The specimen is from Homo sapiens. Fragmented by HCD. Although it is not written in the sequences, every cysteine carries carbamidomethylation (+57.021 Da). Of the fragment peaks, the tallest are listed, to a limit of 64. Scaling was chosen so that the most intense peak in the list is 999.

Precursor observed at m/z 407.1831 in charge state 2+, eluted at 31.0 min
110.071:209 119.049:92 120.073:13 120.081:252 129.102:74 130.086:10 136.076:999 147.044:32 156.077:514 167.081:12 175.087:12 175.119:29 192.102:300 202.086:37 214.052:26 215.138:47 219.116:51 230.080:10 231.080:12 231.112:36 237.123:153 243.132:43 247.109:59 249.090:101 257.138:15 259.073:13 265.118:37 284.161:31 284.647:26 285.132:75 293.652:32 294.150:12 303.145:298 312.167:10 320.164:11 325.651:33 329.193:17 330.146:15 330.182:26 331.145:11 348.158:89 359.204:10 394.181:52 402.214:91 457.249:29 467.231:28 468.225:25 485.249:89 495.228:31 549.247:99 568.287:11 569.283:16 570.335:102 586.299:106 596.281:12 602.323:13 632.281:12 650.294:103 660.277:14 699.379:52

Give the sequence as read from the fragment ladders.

Precursor (2+) at m/z 407.1831: neutral mass 812.352 Da.

Here is the y series, read from the C-terminus and starting from water plus a proton (19.018):
y1 156.077: +137.059 = H
y2 303.145: +147.068 = F
y3 402.214: +99.069 = V
y4 549.247: +147.033 = M(+15.99)
y5 650.294: +101.047 = T
Last y -> MH+ (whole peptide): 163.06 = Y

Peptide matched to the spectrum: YTM[Oxidation]VFH, computed mass 812.353 Da.

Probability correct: 99%
Ions assigned:
- H immonium, 110.071
- F immonium, 120.081
- Y immonium, 136.076
- y1, 156.077
- TM[Oxidation]-H2O internal, 231.080
- a2, 237.123
- b2-H2O, 247.109
- TM[Oxidation] internal, 249.090
- b2, 265.118
- y2-H2O, 285.132
- y5-CH4SO^2, 293.652
- y2, 303.145
- y5^2, 325.651
- b3-CH4SO, 348.158
- M[Oxidation]VF internal, 394.181
- y3, 402.214
- y4-CH4SO, 485.249
- TM[Oxidation]VF internal, 495.228
- y4, 549.247
- y5-CH4SO, 586.299
- y5-H2O, 632.281
- y5, 650.294